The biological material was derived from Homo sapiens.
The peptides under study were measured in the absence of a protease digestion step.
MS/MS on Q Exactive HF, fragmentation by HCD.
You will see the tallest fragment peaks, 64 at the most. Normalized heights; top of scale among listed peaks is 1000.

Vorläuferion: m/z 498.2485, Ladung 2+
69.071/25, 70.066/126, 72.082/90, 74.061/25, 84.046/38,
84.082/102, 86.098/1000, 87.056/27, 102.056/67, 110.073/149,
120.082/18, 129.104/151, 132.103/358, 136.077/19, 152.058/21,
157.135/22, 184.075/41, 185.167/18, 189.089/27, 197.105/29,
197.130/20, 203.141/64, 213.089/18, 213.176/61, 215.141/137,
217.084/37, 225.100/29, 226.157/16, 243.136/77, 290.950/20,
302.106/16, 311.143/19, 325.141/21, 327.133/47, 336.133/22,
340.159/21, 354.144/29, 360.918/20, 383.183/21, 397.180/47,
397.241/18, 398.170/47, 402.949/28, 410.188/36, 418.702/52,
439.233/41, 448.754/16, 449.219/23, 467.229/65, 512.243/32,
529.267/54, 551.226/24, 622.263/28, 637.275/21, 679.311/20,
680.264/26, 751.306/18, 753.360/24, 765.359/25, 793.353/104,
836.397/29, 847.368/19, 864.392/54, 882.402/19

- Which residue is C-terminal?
  L/I, that is, leucine or isoleucine.

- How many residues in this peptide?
  Its length is 9 residues.

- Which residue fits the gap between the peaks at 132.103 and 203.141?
  Difference 71.038, in line with alanine (A) (residue mass 71.037).

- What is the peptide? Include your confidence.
  IESHPDNAL (prob. 99%)

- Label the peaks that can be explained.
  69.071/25 ?, 70.066/126 imm(P), 72.082/90 ?, 74.061/25 ?, 84.046/38 imm(E-H2O),
84.082/102 ?, 86.098/1000 imm(L/I), 87.056/27 imm(N), 102.056/67 imm(E), 110.073/149 imm(H),
120.082/18 ?, 129.104/151 ?, 132.103/358 y1, 136.077/19 ?, 152.058/21 ?,
157.135/22 ?, 184.075/41 ?, 185.167/18 ?, 189.089/27 ES-CO internal, 197.105/29 SH-CO internal,
197.130/20 ?, 203.141/64 y2, 213.089/18 PD internal, 213.176/61 ?, 215.141/137 a2,
217.084/37 ES internal, 225.100/29 SH internal, 226.157/16 ?, 243.136/77 b2, 290.950/20 ?,
302.106/16 ?, 311.143/19 ?, 325.141/21 ?, 327.133/47 PDN internal, 336.133/22 ESH-H2O internal,
340.159/21 b6²⁺, 354.144/29 ESH internal, 360.918/20 ?, 383.183/21 ?, 397.180/47 b7²⁺,
397.241/18 ?, 398.170/47 PDNA internal, 402.949/28 ?, 410.188/36 ?, 418.702/52 ?,
439.233/41 a4, 448.754/16 ?, 449.219/23 b4-H2O, 467.229/65 b4, 512.243/32 y5-NH3,
529.267/54 y5, 551.226/24 ?, 622.263/28 ?, 637.275/21 ?, 679.311/20 b6,
680.264/26 ?, 751.306/18 ?, 753.360/24 y7, 765.359/25 a7, 793.353/104 b7,
836.397/29 a8, 847.368/19 b8-NH3, 864.392/54 b8, 882.402/19 y8

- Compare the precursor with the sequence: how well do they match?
  The m/z calculates to 498.2433, so the error is +10.5 ppm.

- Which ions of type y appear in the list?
  y1, y2, y5, y7 and y8.